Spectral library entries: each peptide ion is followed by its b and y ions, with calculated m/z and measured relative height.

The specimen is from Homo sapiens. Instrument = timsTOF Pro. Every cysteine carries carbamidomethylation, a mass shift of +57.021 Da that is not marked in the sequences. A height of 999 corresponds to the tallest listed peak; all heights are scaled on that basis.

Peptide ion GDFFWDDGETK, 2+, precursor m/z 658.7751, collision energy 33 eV
320.124:791 (b_3)
434.225:401 (y_4)
549.251:461 (y_5)
653.272:482 (b_5)
664.278:999 (y_6)
850.358:375 (y_7)
997.426:751 (y_8)

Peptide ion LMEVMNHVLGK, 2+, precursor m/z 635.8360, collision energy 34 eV
245.132:244 (b_2)
317.218:185 (y_3)
374.174:787 (b_3)
416.287:236 (y_4)
473.243:269 (b_4)
553.346:282 (y_5)
604.283:209 (b_5)
667.389:348 (y_6)
718.326:318 (b_6)
798.429:999 (y_7)
855.385:125 (b_7)
897.497:500 (y_8)
954.454:491 (b_8)
1026.540:510 (y_9)
1067.538:318 (b_9)
1124.559:185 (b_10)
1157.581:323 (y_10)

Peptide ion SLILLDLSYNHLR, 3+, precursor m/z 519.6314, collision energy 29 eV
395.204:619 (y_6²⁺)
425.262:374 (y_3)
451.746:999 (y_7²⁺)
509.259:800 (y_8²⁺)
539.305:409 (y_4)
565.801:683 (y_9²⁺)
655.403:292 (b_6)
702.368:502 (y_5)
789.400:415 (y_6)
902.484:929 (y_7)
1017.511:432 (y_8)
1130.595:438 (y_9)

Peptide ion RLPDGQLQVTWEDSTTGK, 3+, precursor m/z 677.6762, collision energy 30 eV
270.192:993 (b_2)
305.182:519 (y_3)
334.180:672 (b_6²⁺)
390.722:897 (b_7²⁺)
406.230:397 (y_4)
454.751:723 (b_8²⁺)
462.209:474 (y_8²⁺)
482.272:692 (b_4)
504.285:833 (b_9²⁺)
539.294:359 (b_5)
554.809:916 (b_10²⁺)
562.267:672 (y_10²⁺)
608.289:704 (y_6)
667.352:999 (b_6)
737.331:781 (y_7)
780.436:442 (b_7)
908.495:749 (b_8)
923.411:480 (y_8)
1007.563:423 (b_9)
1024.458:557 (y_9)
1108.611:384 (b_10)
1123.527:500 (y_10)
1251.585:551 (y_11)
1364.669:288 (y_12)

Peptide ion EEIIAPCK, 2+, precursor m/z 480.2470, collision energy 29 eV
259.092:591 (b_2)
307.143:381 (y_2)
372.177:767 (b_3)
404.196:905 (y_3)
475.233:999 (y_4)
588.317:331 (y_5)
701.401:640 (y_6)

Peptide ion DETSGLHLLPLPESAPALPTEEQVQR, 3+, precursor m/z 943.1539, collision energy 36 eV
245.077:999 (b_2)
493.749:134 (y_8²⁺)
530.305:374 (y_4)
550.291:642 (y_9²⁺)
634.336:703 (y_11²⁺)
659.347:435 (y_5)
669.854:619 (y_12²⁺)
701.864:391 (b_13²⁺)
745.380:402 (b_14²⁺)
826.418:569 (y_15²⁺)
853.405:145 (b_8)
864.944:569 (b_17²⁺)
889.437:480 (y_7)
921.486:447 (b_18²⁺)
966.489:402 (b_9)
986.490:402 (y_8)
1099.574:218 (y_9)
1170.611:329 (y_10)
1176.626:458 (b_11)
1267.664:391 (y_11)
1338.701:435 (y_12)
1489.753:307 (b_14)
1560.790:246 (b_15)

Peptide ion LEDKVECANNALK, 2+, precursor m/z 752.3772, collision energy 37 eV
358.161:448 (b_3)
486.256:999 (b_4)
559.320:881 (y_5)
585.324:614 (b_5)
630.357:739 (y_6)
714.367:865 (b_6)
790.388:677 (y_7)
919.430:787 (y_8)
1018.499:787 (y_9)
1059.478:795 (b_9)
1173.521:637 (b_10)
1244.558:354 (b_11)

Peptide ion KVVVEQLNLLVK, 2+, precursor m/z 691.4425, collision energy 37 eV
246.181:684 (y_2)
327.239:720 (b_3)
359.265:666 (y_3)
426.307:999 (b_4)
555.350:690 (b_5)
586.392:726 (y_5)
683.409:502 (b_6)
699.476:690 (y_6)
796.493:490 (b_7)
827.535:702 (y_7)
910.536:636 (b_8)
956.578:430 (y_8)
1023.620:618 (b_9)
1055.646:793 (y_9)
1136.704:436 (b_10)
1154.714:672 (y_10)
1235.772:345 (b_11)
1253.783:369 (y_11)

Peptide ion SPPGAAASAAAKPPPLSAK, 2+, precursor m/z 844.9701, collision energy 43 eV
481.241:557 (b_6)
515.319:480 (y_5)
552.278:999 (b_7)
612.372:800 (y_6)
709.424:845 (y_7)
710.347:230 (b_9)
781.384:423 (b_10)
837.519:371 (y_8)
852.421:327 (b_11)
908.556:583 (y_9)
979.594:391 (y_10)
980.516:416 (b_12)
1137.663:282 (y_12)
1407.795:397 (y_16)